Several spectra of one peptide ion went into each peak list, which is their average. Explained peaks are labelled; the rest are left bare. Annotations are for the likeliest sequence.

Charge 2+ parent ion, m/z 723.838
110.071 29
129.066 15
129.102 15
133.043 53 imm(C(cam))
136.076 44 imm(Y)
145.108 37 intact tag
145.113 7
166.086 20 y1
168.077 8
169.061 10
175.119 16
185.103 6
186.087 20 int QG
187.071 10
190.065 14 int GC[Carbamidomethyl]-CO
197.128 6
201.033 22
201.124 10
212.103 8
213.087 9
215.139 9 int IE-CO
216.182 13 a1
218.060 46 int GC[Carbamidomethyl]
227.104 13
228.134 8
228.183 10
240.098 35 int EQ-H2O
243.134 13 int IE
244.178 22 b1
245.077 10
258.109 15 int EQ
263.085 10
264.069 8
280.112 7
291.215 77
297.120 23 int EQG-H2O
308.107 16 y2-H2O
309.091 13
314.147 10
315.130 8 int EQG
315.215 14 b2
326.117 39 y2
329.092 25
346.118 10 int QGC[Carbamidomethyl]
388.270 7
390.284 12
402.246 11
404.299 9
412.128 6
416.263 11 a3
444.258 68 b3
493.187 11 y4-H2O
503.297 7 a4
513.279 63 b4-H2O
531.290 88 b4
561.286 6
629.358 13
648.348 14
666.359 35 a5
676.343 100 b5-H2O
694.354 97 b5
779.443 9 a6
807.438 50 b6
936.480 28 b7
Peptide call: [iTRAQ4plex]-VAESYIEQGC[Carbamidomethyl]F [firm]
Mods: an iTRAQ 4-plex tag on the N-terminus and carbamidomethylation on C10; Elemental formula: C61[13C]3H95N14[15N]O21S; Intensity explained: 70%; Bond coverage: 9 of 10

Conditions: The sample is from Plasmodium falciparum. MS2 fragmentation method: HCD.